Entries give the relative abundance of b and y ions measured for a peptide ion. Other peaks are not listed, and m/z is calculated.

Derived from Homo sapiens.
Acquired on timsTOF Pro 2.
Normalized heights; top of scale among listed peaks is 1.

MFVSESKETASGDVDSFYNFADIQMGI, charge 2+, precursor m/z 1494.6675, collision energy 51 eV
- 448.222: 1.000 y4
- 809.386: 0.275 b7
- 938.429: 0.525 b8
- 1110.514: 0.250 b10
- 1197.546: 0.750 b11
- 1468.662: 0.625 b14

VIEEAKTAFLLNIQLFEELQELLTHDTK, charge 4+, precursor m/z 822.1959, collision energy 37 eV
- 248.160: 0.358 y2
- 363.187: 0.149 y3
- 495.269: 0.612 b9++
- 542.282: 0.149 b5
- 601.294: 0.328 y5
- 608.353: 0.478 b11++
- 665.374: 0.642 b12++
- 714.378: 0.328 y6
- 801.904: 0.642 y13++
- 827.462: 0.313 y7
- 842.462: 0.149 b8
- 858.446: 1.000 y14++
- 922.475: 0.776 y15++
- 956.505: 0.776 y8
- 979.017: 0.179 y16++
- 989.530: 0.313 b9
- 1084.563: 0.388 y9
- 1092.581: 0.672 y18++
- 1101.606: 0.821 b19++
- 1326.690: 0.164 y11
- 1329.741: 0.433 b12
- 1455.733: 0.687 y12

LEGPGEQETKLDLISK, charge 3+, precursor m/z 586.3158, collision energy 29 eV
- 460.313: 1.000 y4
- 649.317: 0.489 b12++
- 680.870: 0.809 y12++
- 688.424: 0.213 y6
- 729.396: 0.234 y13++
- 757.907: 0.468 y14++

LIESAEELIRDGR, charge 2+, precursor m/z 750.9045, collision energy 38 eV
- 227.175: 0.349 b2
- 232.140: 0.381 y2
- 347.167: 0.413 y3
- 356.218: 0.365 b3
- 616.353: 0.556 y5
- 643.330: 0.159 b6
- 858.479: 1.000 y7
- 998.540: 0.206 b9
- 1058.559: 0.175 y9
- 1154.642: 0.603 b10
- 1269.668: 0.540 b11
- 1274.634: 0.651 y11
- 1387.718: 0.698 y12

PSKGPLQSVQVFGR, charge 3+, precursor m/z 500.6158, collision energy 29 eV
- 313.187: 0.562 b3
- 370.208: 0.241 b4
- 379.209: 0.964 y3
- 478.277: 0.518 y4
- 511.785: 0.821 b10++
- 565.819: 0.375 y10++
- 580.345: 0.500 b6
- 606.336: 1.000 y5
- 658.378: 0.581 y12++
- 705.404: 0.116 y6
- 708.404: 0.241 b7
- 792.436: 0.500 y7
- 795.436: 0.089 b8
- 894.504: 0.205 b9
- 920.495: 0.357 y8
- 1187.653: 0.402 y11

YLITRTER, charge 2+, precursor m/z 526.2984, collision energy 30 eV
- 277.155: 0.737 b2
- 390.239: 0.491 b3
- 561.310: 0.947 y4
- 662.358: 1.000 y5
- 748.435: 0.912 b6
- 775.442: 0.667 y6

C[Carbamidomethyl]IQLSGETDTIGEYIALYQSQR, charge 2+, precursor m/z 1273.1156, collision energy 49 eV
- 303.178: 0.575 y2
- 390.210: 1.000 y3
- 402.181: 0.835 b3
- 518.268: 0.521 y4
- 681.331: 0.438 y5
- 788.361: 0.329 b7
- 794.416: 0.384 y6
- 865.453: 0.151 y7
- 889.408: 0.137 b8
- 978.537: 0.438 y8
- 1105.483: 0.274 b10
- 1141.600: 0.452 y9
- 1218.567: 0.301 b11
- 1327.664: 0.164 y11
- 1404.631: 0.137 b13
- 1567.694: 0.329 b14
- 1656.823: 0.288 y14
- 1680.779: 0.151 b15

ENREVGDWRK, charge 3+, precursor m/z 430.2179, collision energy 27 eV
- 244.093: 0.366 b2
- 303.214: 1.000 y2
- 331.174: 0.585 y5++
- 343.167: 0.488 b6++
- 489.293: 0.708 y3
- 523.281: 0.610 y8++
- 604.320: 0.402 y4
- 661.342: 0.256 y5
- 685.326: 0.244 b6

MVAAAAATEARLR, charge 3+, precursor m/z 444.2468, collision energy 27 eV
- 288.203: 0.922 y2
- 373.190: 0.609 b4
- 444.257: 1.000 y8++
- 515.265: 0.484 b6
- 687.349: 0.734 b8
- 958.543: 0.641 y9

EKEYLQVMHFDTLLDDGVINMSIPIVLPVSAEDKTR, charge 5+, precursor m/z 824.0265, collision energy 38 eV
- 276.167: 0.379 y2
- 404.262: 0.172 y3
- 501.764: 0.466 y9++
- 558.306: 0.845 y10++
- 712.909: 1.000 y13++
- 989.467: 0.707 b16++
- 1002.521: 0.172 y9
- 1067.512: 0.172 b18++
- 1214.674: 0.396 y11
- 1424.811: 0.396 y13

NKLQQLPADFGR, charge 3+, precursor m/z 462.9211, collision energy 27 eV
- 243.145: 0.074 b2
- 331.666: 0.322 y6++
- 356.229: 0.356 b3
- 379.209: 0.450 y3
- 388.208: 0.537 y7++
- 484.288: 0.235 b4
- 494.236: 0.289 y4
- 504.777: 0.067 b9++
- 565.273: 0.939 y5
- 578.311: 0.497 b10++
- 612.346: 0.510 b5
- 662.326: 1.000 y6
- 725.430: 0.067 b6
- 775.410: 0.201 y7